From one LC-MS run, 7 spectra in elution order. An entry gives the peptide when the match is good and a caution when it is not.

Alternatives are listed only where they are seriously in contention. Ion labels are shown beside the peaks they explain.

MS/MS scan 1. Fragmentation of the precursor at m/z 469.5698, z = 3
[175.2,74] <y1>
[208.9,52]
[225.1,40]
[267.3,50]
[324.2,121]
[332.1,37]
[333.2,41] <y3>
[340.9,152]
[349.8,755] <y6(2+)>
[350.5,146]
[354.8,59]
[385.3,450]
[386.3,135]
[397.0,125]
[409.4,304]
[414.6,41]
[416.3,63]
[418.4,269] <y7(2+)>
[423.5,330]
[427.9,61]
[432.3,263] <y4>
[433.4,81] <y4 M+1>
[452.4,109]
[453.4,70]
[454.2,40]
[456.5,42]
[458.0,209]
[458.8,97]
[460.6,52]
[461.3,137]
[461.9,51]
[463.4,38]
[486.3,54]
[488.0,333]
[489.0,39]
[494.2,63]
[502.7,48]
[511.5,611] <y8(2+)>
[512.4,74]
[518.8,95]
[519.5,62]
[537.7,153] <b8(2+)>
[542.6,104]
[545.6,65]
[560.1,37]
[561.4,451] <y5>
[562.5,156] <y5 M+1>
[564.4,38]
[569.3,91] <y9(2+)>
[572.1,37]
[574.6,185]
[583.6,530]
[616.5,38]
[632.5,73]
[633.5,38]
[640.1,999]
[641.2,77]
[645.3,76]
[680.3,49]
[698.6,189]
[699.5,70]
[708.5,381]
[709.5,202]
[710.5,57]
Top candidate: LR[Deamidated]DWHHEVSAR (confidence 0.25)

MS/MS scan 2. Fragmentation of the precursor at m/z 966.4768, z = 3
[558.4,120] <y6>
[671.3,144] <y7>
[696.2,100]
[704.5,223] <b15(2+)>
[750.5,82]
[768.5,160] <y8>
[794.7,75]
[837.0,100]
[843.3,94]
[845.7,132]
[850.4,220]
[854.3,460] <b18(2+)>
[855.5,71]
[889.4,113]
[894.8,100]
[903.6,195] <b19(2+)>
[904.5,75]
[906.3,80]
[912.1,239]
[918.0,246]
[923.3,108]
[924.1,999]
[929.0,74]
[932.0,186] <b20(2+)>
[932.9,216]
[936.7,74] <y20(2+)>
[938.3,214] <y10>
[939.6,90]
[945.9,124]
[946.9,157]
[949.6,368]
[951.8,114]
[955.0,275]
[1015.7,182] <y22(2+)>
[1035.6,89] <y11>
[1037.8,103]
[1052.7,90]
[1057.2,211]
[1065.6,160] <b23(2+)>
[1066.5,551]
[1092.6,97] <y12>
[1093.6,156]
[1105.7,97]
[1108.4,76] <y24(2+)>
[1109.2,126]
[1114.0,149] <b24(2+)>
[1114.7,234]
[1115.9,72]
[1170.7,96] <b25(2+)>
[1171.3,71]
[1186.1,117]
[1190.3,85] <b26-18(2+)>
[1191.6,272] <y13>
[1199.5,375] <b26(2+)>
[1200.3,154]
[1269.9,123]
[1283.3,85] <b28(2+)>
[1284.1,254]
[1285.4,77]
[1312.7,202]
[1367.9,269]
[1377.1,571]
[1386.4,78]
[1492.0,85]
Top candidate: EGGKGPRGETGPAGRP[Oxidation]GEVGPP[Oxidation]GPP[Oxidation]GPAGEK (confidence 0.35)

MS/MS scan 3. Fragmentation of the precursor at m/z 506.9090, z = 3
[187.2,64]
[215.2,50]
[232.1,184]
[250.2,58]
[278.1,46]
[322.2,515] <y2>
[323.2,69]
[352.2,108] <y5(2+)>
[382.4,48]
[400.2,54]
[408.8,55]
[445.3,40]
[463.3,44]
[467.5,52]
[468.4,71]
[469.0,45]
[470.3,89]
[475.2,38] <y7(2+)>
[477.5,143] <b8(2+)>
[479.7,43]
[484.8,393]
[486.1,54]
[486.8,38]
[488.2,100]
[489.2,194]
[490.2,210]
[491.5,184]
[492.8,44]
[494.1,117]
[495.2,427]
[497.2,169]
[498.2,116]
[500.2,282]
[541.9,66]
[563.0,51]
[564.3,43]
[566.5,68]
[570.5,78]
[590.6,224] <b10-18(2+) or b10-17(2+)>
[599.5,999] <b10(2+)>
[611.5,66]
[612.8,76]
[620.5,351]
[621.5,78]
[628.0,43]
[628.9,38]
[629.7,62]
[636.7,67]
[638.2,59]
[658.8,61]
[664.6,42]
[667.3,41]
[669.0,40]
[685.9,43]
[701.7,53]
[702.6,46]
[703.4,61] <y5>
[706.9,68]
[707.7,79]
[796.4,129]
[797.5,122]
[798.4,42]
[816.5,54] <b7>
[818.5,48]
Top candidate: RKN[Deamidated]GLMDHEDFR (confidence 0.90)

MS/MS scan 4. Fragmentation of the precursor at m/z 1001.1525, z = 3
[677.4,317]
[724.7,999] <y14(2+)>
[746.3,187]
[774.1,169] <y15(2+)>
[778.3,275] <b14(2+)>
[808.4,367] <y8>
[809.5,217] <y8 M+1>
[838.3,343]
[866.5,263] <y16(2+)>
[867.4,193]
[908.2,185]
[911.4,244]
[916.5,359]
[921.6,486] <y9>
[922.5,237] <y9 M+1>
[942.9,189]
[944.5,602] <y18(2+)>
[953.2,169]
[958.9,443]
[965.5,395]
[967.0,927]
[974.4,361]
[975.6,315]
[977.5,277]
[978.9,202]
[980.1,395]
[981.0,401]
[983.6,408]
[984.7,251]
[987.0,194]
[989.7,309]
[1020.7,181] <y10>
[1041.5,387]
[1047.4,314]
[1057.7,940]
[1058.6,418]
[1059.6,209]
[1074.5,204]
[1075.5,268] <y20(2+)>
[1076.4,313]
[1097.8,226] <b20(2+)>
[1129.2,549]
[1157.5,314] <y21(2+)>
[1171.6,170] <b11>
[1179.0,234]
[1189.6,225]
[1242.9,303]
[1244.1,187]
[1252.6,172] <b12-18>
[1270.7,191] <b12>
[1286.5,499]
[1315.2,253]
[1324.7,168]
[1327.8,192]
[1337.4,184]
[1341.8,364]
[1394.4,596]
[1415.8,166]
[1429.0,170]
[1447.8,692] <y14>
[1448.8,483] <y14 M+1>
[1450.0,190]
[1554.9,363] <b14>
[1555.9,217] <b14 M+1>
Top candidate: ASNTSEVYFDGVK[Carbamidomethyl]VPSENVLGEVGDGFK (confidence 0.30)

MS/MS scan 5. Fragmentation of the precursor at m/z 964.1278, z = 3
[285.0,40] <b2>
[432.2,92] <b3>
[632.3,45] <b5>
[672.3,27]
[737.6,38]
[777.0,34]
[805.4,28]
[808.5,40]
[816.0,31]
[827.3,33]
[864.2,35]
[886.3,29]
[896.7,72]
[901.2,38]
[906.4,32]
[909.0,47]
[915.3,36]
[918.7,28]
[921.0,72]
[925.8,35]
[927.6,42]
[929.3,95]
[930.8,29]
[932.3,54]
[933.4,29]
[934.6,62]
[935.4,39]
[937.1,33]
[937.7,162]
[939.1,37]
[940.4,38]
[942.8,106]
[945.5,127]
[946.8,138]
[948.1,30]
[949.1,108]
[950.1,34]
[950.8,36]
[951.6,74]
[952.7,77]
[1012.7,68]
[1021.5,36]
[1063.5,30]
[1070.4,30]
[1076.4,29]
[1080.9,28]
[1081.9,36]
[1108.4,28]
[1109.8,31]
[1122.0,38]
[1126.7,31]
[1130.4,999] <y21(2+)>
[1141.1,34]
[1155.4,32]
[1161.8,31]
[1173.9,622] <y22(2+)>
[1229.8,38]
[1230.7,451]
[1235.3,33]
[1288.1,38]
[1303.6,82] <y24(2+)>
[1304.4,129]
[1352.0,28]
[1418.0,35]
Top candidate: [Carbamidomethyl]-LNFLSPELPAVAEFSTNETMGHSADR (confidence 0.35)

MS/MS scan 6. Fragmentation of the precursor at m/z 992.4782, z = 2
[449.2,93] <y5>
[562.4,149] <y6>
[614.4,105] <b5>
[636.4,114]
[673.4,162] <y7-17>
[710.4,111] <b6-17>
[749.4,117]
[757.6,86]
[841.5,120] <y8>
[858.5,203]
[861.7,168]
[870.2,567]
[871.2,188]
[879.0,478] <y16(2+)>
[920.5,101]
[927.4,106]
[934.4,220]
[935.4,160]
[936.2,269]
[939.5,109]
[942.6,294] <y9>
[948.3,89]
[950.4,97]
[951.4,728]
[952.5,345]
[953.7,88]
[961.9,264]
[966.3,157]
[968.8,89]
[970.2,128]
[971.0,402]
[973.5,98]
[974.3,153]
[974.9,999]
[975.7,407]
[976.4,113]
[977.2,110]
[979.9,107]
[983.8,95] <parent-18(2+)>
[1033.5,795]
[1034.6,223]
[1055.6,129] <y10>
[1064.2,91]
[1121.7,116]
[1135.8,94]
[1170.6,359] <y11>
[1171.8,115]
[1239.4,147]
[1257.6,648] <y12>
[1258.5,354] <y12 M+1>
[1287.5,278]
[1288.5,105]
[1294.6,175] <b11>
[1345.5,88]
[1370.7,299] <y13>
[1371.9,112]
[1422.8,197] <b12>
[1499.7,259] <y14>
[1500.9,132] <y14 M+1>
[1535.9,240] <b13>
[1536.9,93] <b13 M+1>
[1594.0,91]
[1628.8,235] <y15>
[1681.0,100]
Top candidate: NLQEEISDLTEQLGSTGK, carrying a sodium ion in place of a proton (+21.982 Da) at an undetermined site (confidence 0.90)

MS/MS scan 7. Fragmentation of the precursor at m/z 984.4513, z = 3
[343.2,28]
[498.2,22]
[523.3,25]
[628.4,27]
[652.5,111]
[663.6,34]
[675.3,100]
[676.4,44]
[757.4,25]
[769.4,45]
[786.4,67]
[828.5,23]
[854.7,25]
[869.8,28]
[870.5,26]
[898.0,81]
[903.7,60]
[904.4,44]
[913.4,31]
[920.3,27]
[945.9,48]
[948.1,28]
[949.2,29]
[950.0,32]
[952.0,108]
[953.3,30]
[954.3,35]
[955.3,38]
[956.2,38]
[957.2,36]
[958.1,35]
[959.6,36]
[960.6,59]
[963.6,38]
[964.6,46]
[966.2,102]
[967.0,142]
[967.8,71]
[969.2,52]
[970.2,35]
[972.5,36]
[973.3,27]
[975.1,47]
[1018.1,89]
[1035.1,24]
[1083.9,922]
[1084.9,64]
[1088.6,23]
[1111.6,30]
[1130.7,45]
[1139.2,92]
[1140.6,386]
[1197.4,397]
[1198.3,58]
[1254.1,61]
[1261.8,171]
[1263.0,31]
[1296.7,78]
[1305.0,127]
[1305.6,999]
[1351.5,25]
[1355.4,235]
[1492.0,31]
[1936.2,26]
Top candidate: no confident match

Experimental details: The analysed material came from Mus musculus. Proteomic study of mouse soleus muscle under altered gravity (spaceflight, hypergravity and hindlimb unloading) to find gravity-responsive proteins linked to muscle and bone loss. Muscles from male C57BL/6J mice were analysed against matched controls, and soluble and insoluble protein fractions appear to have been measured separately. Conditions of this sample: strain: C57BL/6J; material: soleus muscle; treatment: hypergravity. Protease used: trypsin. Instrument = LTQ Orbitrap Elite. Low-resolution MS/MS; allow 0.5 m/z on fragment masses.